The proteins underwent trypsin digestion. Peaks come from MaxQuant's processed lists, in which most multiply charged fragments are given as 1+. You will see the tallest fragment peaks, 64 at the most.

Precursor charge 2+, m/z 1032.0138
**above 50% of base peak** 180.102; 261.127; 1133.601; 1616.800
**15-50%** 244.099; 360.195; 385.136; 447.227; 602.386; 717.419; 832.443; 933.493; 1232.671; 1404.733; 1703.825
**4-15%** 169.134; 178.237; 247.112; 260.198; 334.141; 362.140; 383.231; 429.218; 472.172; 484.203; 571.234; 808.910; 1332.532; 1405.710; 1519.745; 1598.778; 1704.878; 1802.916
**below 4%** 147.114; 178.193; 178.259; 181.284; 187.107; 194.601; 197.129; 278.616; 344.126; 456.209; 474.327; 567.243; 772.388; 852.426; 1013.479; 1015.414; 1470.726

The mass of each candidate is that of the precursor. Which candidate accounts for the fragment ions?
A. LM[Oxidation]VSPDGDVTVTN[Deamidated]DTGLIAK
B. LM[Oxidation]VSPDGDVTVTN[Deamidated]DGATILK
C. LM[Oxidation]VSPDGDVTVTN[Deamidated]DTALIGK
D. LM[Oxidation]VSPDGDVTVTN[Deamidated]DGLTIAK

The answer is B. Matched b and y ions per candidate: 17 for A, 19 for B, 17 for C and 17 for D.

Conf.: high, 99%
Assignments: 147.114 [y1], 187.107 [internal VS], 197.129 [b2-64], 247.112 [internal M[Oxidation]V], 260.198 [y2], 261.127 [b2], 334.141 [internal M[Oxidation]VS], 360.195 [b3], 383.231 [b4-64], 385.136 [internal PDGD], 429.218 [b4-18], 447.227 [b4], 474.327 [y4], 484.203 [internal PDGDV], 602.386 [y6], 717.419 [y7], 808.910 [y16^2+], 832.443 [y8], 852.426 [y17^2+], 933.493 [y9], 1013.479 [b10-18], 1133.601 [y11], 1232.671 [y12], 1404.733 [y14], 1519.745 [y15], 1598.778 [y16-18], 1616.800 [y16], 1703.825 [y17], 1802.916 [y18]